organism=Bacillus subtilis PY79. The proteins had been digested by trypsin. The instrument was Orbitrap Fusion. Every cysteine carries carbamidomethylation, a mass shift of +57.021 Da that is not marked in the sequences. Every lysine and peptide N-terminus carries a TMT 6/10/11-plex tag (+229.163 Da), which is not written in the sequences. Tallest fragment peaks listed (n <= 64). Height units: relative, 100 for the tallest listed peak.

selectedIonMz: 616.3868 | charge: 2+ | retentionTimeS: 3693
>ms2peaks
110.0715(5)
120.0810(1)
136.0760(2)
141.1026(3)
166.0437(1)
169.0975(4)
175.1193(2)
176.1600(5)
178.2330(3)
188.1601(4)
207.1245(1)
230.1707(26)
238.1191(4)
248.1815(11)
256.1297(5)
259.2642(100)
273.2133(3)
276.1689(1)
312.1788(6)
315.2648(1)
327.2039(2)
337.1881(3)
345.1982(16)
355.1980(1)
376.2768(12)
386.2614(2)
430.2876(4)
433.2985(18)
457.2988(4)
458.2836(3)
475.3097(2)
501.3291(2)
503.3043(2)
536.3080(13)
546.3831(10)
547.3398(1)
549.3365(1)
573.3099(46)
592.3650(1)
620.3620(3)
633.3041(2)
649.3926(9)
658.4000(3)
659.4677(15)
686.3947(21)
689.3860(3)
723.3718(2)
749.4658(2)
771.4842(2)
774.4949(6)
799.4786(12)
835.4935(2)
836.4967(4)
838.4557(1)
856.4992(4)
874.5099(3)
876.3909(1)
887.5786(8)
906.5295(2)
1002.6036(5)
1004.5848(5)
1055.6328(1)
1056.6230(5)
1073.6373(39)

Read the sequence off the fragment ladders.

The 2+ precursor at m/z 616.3868 corresponds to a neutral mass of 1230.759 Da.

The y series goes from the C-terminus, and its starting value is water plus a proton (19.018):
y1 376.2768: +357.2590 = K(+229.16)
y2 433.2985: +57.0217 = G
y3 546.3831: +113.0846 = L/I
y4 659.4677: +113.0846 = L/I
y5 774.4949: +115.0272 = D
y6 887.5786: +113.0837 = L/I
From the end of the y ladder to the whole peptide (MH+): 344.19 = D with the terminal +229.16

b ladder, starting at 1.007 for a proton, read from the N-terminus:
b1 345.1982: +344.1909 = D with the terminal +229.16
b2 458.2836: +113.0854 = L/I
b3 573.3099: +115.0263 = D
b4 686.3947: +113.0848 = L/I
b5 799.4786: +113.0839 = L/I
b6 856.4992: +57.0206 = G
Gap between the last b ion and the whole peptide (MH+, less water): 357.26 = K(+229.16)

Matched to DLDLIGK, 1230.759 Da calc. The ladders do not distinguish L from I.

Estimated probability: 0.99
Peak annotations: 376.2768 -> y1 | 433.2985 -> y2 | 546.3831 -> y3 | 659.4677 -> y4 | 774.4949 -> y5 | 887.5786 -> y6 | 345.1982 -> b1 | 458.2836 -> b2 | 573.3099 -> b3 | 686.3947 -> b4 | 799.4786 -> b5 | 856.4992 -> b6 | 430.2876 -> a2 | 658.4000 -> a4 | 771.4842 -> a5 | 230.1707 -> cleaved tag